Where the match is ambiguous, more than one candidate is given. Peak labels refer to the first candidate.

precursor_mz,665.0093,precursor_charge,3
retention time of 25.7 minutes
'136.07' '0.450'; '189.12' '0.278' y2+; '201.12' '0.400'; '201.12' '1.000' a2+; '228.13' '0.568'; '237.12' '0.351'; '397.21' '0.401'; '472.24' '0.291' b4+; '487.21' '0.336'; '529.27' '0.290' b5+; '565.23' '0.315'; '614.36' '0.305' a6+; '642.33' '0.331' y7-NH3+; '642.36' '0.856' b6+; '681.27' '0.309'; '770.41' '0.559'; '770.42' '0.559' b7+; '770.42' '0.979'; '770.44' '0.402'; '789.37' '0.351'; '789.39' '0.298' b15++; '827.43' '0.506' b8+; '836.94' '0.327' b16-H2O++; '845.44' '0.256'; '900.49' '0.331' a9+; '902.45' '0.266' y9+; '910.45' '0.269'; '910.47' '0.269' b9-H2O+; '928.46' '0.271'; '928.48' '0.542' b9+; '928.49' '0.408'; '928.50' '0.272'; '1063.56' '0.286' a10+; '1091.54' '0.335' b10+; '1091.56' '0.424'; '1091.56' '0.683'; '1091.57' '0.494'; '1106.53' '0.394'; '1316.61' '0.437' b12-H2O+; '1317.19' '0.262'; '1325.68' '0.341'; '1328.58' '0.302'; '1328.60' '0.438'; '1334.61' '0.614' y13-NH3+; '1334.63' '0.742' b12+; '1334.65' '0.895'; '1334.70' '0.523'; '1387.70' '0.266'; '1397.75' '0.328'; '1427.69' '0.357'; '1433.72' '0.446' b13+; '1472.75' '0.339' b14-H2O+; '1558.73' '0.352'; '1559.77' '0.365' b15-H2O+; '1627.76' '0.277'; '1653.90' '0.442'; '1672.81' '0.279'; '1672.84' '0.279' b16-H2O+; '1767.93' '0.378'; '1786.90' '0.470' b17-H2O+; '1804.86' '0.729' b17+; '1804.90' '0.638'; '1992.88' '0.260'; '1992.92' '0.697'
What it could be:
  DISRGLQGTYQDVGSLNIG | almost certain
Modified residues: none | Monoisotopic mass: 1991.9912 Da | Precursor error: +7.4 ppm | Bonds covered: 11 of 18 | From protein: B-cell antigen receptor complex-associated protein alpha chain (CD79A, P11912) | Measured neutral mass: 1992.006 Da | Stretches of unproven order: D1-R4, Q11-D12, G14-S15, L16-N17, I18-G19

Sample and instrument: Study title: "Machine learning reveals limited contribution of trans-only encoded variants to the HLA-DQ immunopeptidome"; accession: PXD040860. This sample is of Homo sapiens origin. Conditions of this sample: run type: fraction series; strain: IHW09061; material: HLA-homozygous B lymphoblastoid cells; medium: RPMI with 15% fetal bovine serum and sodium pyruvate; extract: HLA-DQ-bound peptides (SPVL3 antibody affinity eluate); fraction: RP-HPLC fraction 22. No protease digestion was performed before the peptides were measured. MS instrument: TripleTOF 5600.